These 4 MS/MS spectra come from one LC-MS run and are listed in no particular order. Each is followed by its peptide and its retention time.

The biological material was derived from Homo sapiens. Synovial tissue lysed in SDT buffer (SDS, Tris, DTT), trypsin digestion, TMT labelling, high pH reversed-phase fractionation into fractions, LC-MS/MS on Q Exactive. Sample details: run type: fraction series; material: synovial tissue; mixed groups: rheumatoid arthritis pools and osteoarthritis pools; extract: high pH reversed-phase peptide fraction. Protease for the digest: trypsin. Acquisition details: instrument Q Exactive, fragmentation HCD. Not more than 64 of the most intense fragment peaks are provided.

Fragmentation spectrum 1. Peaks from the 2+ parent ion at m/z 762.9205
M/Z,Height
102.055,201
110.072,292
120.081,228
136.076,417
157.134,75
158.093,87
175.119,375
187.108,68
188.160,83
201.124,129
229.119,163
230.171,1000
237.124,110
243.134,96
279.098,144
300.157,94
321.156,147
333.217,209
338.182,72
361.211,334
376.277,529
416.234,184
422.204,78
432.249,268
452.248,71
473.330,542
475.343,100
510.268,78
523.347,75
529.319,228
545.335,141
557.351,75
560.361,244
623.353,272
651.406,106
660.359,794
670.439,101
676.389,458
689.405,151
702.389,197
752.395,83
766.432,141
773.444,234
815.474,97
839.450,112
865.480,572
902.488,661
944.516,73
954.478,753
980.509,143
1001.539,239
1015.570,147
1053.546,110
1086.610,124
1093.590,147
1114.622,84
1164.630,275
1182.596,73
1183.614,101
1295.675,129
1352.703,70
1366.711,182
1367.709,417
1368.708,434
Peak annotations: intact tag at 230.171, b4 at 660.359, b6 at 902.488, y7 at 865.480, imm Y at 136.076, y1 at 175.119, b1 at 361.211, y10 at 1164.630, y5 at 623.353, b2 at 432.249, b5 at 773.444, a1 at 333.217, imm E at 102.055, b7 at 1015.570, y2-NH3 at 321.156, y9 at 1093.590, y8 at 980.509, b3 at 545.335, b8 at 1086.610, internal ALD at 300.157, y1-NH3 at 158.093, y6 at 752.395, y4 at 510.268, y3-NH3 at 422.204, y2 at 338.182
Top hit: (tmt)-MALDIEIATYR (confident)
tR = 55.4 min

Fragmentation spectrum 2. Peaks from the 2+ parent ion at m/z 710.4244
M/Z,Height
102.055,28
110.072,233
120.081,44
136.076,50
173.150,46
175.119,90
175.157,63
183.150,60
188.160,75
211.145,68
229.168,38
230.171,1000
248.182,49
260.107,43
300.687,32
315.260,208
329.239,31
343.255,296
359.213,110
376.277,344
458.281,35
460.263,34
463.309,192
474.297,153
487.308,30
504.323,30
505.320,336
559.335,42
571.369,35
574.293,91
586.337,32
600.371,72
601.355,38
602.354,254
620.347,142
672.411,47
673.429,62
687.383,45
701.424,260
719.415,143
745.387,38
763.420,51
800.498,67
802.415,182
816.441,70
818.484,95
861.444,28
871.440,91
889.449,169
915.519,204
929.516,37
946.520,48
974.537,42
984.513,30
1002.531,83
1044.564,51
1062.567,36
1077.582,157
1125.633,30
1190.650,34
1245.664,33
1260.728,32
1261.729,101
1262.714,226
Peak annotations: intact tag at 230.171, y1 at 376.277, y2 at 505.320, b1 at 343.255, b4 at 701.424, b3 at 602.354, a1 at 315.260, b6 at 915.519, y7 at 1077.582, b2 at 474.297, y4 at 719.415, y3 at 620.347, y5 at 818.484, b5 at 800.498, a4 at 673.429, b7 at 1044.564, internal MQ at 260.107, y6-NH3 at 929.516, y2-H2O at 487.308, imm E at 102.055
Top hit: (tmt)-IMQVVDEK(tmt) (fairly confident)
tR = 35.0 min

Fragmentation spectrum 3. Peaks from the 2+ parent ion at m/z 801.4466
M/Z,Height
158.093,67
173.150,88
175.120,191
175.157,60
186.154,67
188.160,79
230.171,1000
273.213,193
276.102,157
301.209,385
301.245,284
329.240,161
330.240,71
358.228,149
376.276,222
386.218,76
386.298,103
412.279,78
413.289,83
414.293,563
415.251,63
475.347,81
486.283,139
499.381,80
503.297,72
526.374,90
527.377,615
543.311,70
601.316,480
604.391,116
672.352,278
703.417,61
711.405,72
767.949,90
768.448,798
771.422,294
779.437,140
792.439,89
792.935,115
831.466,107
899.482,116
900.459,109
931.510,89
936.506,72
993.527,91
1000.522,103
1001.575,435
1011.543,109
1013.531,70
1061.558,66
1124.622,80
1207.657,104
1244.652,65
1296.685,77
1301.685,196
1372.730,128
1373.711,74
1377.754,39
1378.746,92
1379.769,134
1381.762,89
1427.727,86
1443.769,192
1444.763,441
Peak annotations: intact tag at 230.171, b5 at 601.316, y10 at 1001.575, b1 at 301.209, b7 at 771.422, b6 at 672.352, y14 at 1301.685, a1 at 273.213, y1 at 175.120, b2 at 358.228, b4 at 486.283, b8 at 899.482, parent-NH3 2+ at 792.935, y8 at 831.466, b9 at 1000.522, parent-H2O 2+ at 792.439, b13-H2O at 1296.685, y5 at 503.297, a2 at 330.240, y1-NH3 at 158.093, y13 at 1244.652, b3 at 415.251, y7 at 703.417
Top hit: (tmt)-AGGADAVQTVTGGLR (confident)
tR = 29.5 min

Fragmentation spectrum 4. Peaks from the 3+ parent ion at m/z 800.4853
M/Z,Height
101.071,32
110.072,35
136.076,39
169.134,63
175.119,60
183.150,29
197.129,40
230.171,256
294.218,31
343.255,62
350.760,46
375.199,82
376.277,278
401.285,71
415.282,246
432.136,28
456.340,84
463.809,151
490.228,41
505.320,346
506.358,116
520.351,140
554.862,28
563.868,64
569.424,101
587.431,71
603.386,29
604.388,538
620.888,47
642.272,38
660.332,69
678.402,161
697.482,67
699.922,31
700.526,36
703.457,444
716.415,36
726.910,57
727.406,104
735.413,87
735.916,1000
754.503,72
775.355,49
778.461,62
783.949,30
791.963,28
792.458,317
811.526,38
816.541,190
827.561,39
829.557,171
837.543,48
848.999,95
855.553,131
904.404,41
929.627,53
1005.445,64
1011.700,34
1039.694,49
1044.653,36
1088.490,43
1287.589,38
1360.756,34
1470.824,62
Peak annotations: b9 2+ at 735.916, y3 at 604.388, y4 at 703.457, y2 at 505.320, b10 2+ at 792.458, y1 at 376.277, intact tag at 230.171, b3 2+ at 415.282, y5 at 816.541, b3 at 829.557, b8 2+ at 678.402, b4 2+ at 463.809, b5 2+ at 520.351, b9-NH3 2+ at 727.406, b11 2+ at 848.999, b1 at 587.431, b6 2+ at 563.868, b9 at 1470.824, b9-H2O 2+ at 726.910, y6 at 929.627, b5 at 1039.694, b7 2+ at 620.888, b2 2+ at 350.760, internal PISNDD at 642.272, y7 at 1044.653, y10 at 1360.756, a5 at 1011.700, b1 2+ at 294.218, b10-NH3 2+ at 783.949, b6-H2O 2+ at 554.862, internal SNDD at 432.136
Top hit: (tmt)-K(tmt)LEPISNDDLLVVEK(tmt) (confident)
tR = 40.2 min